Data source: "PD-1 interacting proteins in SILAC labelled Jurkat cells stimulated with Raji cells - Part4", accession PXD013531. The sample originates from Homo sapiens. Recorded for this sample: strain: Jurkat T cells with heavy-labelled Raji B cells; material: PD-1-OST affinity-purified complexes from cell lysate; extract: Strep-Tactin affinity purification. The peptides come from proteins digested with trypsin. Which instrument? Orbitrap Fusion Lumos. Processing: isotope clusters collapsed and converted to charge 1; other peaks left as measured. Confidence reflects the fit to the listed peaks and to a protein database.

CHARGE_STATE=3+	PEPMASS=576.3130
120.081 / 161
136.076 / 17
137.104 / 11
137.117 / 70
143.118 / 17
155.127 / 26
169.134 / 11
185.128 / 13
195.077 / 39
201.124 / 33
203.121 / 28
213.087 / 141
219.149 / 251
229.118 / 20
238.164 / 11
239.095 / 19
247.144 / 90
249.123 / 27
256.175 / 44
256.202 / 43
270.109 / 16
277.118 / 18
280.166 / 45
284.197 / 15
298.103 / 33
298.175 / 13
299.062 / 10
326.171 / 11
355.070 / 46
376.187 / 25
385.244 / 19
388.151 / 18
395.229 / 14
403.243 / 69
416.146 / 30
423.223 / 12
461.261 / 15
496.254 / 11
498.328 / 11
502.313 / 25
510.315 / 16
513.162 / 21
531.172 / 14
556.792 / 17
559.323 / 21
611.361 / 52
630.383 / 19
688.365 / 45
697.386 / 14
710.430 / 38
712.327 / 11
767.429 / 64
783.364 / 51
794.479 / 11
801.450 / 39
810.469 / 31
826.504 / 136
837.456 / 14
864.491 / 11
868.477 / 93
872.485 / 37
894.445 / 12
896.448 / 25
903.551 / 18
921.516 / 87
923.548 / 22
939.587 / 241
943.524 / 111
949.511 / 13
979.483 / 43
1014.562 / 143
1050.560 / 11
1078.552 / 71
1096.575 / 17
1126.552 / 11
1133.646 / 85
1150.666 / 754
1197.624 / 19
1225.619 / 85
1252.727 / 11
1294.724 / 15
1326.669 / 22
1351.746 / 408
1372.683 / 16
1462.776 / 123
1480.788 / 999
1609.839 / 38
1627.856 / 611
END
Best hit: VFEGNR[Label:13C(6)15N(4)]PTNSIVFTK[Label:13C(6)15N(2)]
Conf.: 99%
Mods: a heavy SILAC label on R6 and a heavy SILAC label on K15 | Theoretical neutral mass: 1725.9169 Da | Precursor mass error: +0.2 ppm | Matched intensity: 50% | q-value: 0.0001 | From protein: Glucose-6-phosphate isomerase (GPI, P06744) | Protein positions: 467-481 | Precursor neutral mass: 1725.917 Da | Stretches of unproven order: N5-R6, P7-I11
Assigned peaks: y1 at 155.127; y2 at 256.175; y3 at 403.243; y4 at 502.313; y9 at 1014.562; y11 at 1294.724; y12 at 1351.746; y13 at 1480.788; y14 at 1627.856; b2 at 247.144; b3 at 376.187; b11 at 1225.619; y1-H2O at 137.117; y2-H2O at 238.164; y13-H2O at 1462.776; y14-H2O at 1609.839; a2 at 219.149; a11 at 1197.624; SI internal at 201.124; FT internal at 249.123; FE internal at 277.118